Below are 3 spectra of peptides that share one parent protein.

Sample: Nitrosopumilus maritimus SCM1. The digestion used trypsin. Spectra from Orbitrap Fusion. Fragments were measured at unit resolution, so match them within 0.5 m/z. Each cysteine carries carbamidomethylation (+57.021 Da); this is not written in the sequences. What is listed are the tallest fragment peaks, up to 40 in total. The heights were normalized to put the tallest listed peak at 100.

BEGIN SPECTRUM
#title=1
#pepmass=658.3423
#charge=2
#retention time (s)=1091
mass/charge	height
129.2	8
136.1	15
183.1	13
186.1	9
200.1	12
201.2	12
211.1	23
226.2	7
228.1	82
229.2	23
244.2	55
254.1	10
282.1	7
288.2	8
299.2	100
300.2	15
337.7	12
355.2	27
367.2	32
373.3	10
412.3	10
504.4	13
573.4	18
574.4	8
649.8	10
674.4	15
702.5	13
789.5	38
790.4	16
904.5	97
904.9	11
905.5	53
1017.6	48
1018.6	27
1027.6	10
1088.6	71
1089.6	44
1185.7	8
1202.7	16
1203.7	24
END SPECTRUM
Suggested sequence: INALDSESIEPK, secure, 99%
Matched peaks: 299.2 (b3); 904.5 (y8); 228.1 (b2); 1088.6 (y10); 244.2 (y2); 1017.6 (y9); 1089.6 (y10 isotope); 789.5 (y7); 355.2 (y3-H2O); 1018.6 (y9 isotope); 211.1 (b2-NH3); 573.4 (y5); 1202.7 (y11); 790.4 (y7 isotope); 702.5 (y6); 200.1 (a2); 373.3 (y3); 412.3 (b4); 129.2 (y1-H2O); 574.4 (y5 isotope); 1185.7 (y11-NH3); 282.1 (b3-NH3); 226.2 (y2-H2O)

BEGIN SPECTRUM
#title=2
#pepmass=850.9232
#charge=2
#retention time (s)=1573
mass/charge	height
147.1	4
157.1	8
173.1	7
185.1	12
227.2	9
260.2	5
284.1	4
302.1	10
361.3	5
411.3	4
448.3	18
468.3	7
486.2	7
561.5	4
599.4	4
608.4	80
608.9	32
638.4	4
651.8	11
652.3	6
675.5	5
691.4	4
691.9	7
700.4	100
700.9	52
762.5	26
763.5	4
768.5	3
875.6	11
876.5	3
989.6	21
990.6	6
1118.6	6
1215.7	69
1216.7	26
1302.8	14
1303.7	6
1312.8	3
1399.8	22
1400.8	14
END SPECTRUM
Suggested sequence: DGEPSPENLSNISTLK, secure, 99%
Matched peaks: 700.4 (y13^2+); 608.4 (y11^2+); 1215.7 (y11); 1216.7 (y11 isotope); 762.5 (y7); 1399.8 (y13); 989.6 (y9); 448.3 (y4); 1400.8 (y13 isotope); 1302.8 (y12); 651.8 (y12^2+); 875.6 (y8); 302.1 (b3); 468.3 (b5-H2O); 173.1 (b2); 486.2 (b5); 1118.6 (y10); 990.6 (y9 isotope); 1303.7 (y12 isotope); 260.2 (y2); 675.5 (y6); 361.3 (y3); 284.1 (b3-H2O); 691.4 (y13-H2O^2+); 561.5 (y5); 147.1 (y1); 599.4 (y11-H2O^2+); 763.5 (y7 isotope); 876.5 (y8 isotope)

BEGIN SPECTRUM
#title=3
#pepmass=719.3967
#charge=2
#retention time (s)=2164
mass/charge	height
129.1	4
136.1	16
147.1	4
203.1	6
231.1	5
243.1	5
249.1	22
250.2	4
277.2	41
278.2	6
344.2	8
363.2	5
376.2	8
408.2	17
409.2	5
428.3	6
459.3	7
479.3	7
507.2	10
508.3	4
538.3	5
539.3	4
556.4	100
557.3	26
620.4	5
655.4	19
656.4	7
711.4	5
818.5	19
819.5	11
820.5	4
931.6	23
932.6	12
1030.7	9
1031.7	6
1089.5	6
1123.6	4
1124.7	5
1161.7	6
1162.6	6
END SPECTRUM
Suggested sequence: YLMVLYVPPNTK, secure, 99%
Matched peaks: 556.4 (y5); 277.2 (b2); 557.3 (y5 isotope); 931.6 (y8); 249.1 (a2); 655.4 (y6); 818.5 (y7); 408.2 (b3); 932.6 (y8 isotope); 819.5 (y7 isotope); 507.2 (b4); 1030.7 (y9); 344.2 (y3-H2O); 656.4 (y6 isotope); 459.3 (y4); 479.3 (a4); 1161.7 (y10); 1031.7 (y9 isotope); 1162.6 (y10 isotope); 620.4 (b5); 231.1 (y2-NH3); 409.2 (b3 isotope); 538.3 (y5-H2O); 147.1 (y1); 129.1 (y1-H2O); 508.3 (b4 isotope)

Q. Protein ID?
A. Uncharacterized protein (Nmar_0999, A9A3G3).

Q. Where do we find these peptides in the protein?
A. DGEPSPENLSNISTLK (188-203), YLMVLYVPPNTK (216-227), INALDSESIEPK (316-327).

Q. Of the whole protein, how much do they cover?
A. covered=40; length=403 residues; coverage=10%